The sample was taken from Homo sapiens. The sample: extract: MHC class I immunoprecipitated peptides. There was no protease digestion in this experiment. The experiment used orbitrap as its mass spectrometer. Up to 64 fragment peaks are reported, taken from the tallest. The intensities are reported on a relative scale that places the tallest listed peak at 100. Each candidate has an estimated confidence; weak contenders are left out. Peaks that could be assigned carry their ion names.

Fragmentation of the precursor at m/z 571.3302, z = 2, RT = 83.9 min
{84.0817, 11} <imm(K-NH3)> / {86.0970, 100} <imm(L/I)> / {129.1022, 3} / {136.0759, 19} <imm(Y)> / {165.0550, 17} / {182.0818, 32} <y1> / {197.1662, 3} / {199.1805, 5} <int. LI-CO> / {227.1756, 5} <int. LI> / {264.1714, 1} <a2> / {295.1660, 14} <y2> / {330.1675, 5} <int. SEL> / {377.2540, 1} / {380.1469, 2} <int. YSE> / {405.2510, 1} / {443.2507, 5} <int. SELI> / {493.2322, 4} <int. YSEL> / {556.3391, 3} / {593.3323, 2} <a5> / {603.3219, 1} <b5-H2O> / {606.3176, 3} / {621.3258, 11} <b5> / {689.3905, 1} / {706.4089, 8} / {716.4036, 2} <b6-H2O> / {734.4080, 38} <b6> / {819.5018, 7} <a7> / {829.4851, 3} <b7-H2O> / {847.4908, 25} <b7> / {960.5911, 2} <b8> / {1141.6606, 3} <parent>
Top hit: KYSELIILY
Confidence: 99%
Modifications: none; Calculated monoisotopic mass: 1140.6431 Da; Error: +2.4 ppm; Explained intensity: 88%; Protein match: Vam6/Vps39-like protein (VPS39, Q96JC1); Precursor neutral mass: 1140.646 Da